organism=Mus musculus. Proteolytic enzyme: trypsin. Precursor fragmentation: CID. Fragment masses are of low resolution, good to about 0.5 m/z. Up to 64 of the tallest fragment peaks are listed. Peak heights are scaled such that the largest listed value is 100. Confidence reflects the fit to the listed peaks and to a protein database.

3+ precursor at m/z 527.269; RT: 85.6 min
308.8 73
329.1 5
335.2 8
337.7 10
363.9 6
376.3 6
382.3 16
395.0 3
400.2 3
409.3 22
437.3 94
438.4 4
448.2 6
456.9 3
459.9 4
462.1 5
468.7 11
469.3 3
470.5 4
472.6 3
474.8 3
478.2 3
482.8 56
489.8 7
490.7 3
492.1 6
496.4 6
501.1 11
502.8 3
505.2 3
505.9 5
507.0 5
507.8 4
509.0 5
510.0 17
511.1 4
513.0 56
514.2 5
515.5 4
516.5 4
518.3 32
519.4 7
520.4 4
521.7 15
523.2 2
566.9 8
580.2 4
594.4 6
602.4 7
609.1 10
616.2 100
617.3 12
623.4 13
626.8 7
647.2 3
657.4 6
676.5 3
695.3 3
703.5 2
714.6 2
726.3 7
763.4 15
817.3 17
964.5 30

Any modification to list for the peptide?
Yes, list a TMT 6/10/11-plex tag on the N-terminus, carbamidomethylation on C5 and carbamidomethylation on C10.

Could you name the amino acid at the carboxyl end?
Arginine, R.

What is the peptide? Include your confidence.
(+229.16)-GLQEC(+57.02)FPAIC(+57.02)R
ID confidence: very high

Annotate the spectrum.
308.8 y5^2, 335.2 y2, 382.3 y6^2 or b2-H2O, 409.3 b5^2, 448.2 y3, 482.8 b6^2, 521.7 p-H2O^3, 566.9 b8^2, 616.2 y5, 617.3 y5 M+1, 623.4 b9^2, 657.4 b4, 763.4 y6, 817.3 b5, 964.5 b6

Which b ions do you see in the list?
b4, b5, b6, b8 and b9.

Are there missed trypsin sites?
None were missed.